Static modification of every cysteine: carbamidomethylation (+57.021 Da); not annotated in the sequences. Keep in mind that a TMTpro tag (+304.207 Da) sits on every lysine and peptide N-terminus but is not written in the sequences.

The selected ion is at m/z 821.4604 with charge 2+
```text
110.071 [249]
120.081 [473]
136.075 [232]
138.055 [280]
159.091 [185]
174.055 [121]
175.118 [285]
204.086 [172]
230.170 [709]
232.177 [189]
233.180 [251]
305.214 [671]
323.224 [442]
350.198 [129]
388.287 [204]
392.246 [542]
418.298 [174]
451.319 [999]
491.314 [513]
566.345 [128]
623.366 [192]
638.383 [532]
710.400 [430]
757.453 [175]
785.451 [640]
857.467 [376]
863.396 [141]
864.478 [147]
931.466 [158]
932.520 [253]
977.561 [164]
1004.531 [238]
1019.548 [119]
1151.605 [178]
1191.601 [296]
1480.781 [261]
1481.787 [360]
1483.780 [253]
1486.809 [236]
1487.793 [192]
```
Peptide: SVFFFSGDK
Match probability: 0.99
Mods: only the fixed ones | Chemical formula: C66[13C]14H118N12[15N]4O20 | Theoretical neutral mass: 1640.9059 Da | Explained intensity: 55% | Bond coverage: 8 of 8 | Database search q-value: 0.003 | Source protein: Vitronectin (VTN, P04004) | Location: 435-443 | Observed mass: 1640.906 Da | Residues the ladder does not order: none
Labelled peaks: 451.319: y1 | 305.214: cleaved tag | 785.451: b4 | 392.246: b1 | 638.383: b3 | 491.314: b2 | 120.081: immonium F | 710.400: y4 | 857.467: y5 | 1191.601: b8 | 932.520: b5 | 1004.531: y6 | 623.366: y3 | 1151.605: y7 | 757.453: a4 | 566.345: y2 | 1019.548: b6

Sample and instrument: The sample comes from Homo sapiens. The proteins were cleaved with trypsin. Which instrument and fragmentation? Orbitrap Exploris 480 and HCD.